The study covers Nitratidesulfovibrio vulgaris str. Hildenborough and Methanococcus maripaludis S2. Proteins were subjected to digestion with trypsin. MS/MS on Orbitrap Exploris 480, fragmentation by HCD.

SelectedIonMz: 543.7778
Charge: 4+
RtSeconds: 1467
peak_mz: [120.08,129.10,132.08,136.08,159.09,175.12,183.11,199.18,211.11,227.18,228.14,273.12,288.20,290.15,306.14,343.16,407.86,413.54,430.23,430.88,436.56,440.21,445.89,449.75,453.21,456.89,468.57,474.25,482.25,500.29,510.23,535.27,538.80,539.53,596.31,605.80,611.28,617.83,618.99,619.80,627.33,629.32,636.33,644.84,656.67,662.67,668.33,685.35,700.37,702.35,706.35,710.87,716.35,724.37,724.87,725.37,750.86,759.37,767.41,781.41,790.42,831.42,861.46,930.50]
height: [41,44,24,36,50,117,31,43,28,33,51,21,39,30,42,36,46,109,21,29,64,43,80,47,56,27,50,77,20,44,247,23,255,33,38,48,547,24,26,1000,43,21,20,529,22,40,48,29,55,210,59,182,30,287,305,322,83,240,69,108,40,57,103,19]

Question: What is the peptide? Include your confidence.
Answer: WMLRHDRENPLLTGYDR 99%

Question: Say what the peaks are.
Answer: [(175.12, "y(1)"), (290.15, "y(2)"), (453.21, "y(3)"), (510.23, "y(4)"), (611.28, "y(5)"), (306.14, "y(5)(2+)"), (618.99, "y(15)(3+)"), (662.67, "y(16)(3+)"), (619.80, "b(9)(2+)"), (413.54, "b(9)(3+)"), (668.33, "b(10)(2+)"), (445.89, "b(10)(3+)"), (724.87, "b(11)(2+)"), (781.41, "b(12)(2+)"), (273.12, "y(2)-NH3"), (716.35, "b(11)-NH3(2+)"), (199.18, "int LL-CO"), (227.18, "int LL"), (136.08, "immonium Y"), (159.09, "immonium W"), (725.37, "b(11)(2+) M+1")]
Another precursor seems to contribute: NRIDQFGVAEPDIR, charge 3, m/z 543.95; its peaks: y(2) 288.20, y(4) 500.29, y(5) 629.32, y(6) 700.37, b(7) 831.42